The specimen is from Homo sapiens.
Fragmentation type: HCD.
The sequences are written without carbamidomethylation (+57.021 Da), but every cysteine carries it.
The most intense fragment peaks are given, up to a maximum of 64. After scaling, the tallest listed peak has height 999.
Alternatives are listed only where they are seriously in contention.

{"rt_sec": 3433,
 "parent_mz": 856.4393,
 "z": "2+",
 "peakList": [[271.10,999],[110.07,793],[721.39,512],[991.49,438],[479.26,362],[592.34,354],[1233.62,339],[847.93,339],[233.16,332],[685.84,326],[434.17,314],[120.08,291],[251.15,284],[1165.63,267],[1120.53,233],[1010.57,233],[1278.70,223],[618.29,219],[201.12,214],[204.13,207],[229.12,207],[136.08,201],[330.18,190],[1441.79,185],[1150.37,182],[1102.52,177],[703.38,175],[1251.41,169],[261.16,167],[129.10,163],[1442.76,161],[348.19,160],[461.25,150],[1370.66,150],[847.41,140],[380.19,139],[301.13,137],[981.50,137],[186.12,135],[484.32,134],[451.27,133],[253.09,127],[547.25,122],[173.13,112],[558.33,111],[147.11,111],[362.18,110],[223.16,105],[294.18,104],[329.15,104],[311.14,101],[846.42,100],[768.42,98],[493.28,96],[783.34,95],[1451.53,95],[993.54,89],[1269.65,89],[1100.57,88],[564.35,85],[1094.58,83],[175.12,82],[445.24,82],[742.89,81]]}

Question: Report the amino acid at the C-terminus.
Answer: Aspartate (D)

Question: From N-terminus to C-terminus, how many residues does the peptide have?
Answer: 14 residues in total.

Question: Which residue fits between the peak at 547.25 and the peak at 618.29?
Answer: For a gap of 71.04, the match is alanine (A), with residue mass 71.04.

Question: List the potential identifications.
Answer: {"EVIHLEPYIALYHD": "confident, 99%"}

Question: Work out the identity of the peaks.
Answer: y2 271.10, imm(H) 110.07, b6 721.39, y8 991.49, b4 479.26, b5 592.34, y10 1233.62, prec-NH3++ 847.93, y11++ 685.84, y3 434.17, int(IH) 251.15, b10 1165.63, y9 1120.53, b11 1278.70, y5 618.29, a2 201.12, b2 229.12, imm(Y) 136.08, b12 1441.79, y9-H2O 1102.52, b6-H2O 703.38, int(YIA) 348.19, b4-H2O 461.25, y11 1370.66, int(HLE) 380.19, int(YH) 301.13, b8 981.50, a4 451.27, y2-H2O 253.09, y4 547.25, int(PYIAL) 558.33, int(HLE-H2O) 362.18, int(IH-CO) 223.16, int(IHLE) 493.28, a5 564.35, b9 1094.58, int(PYIA) 445.24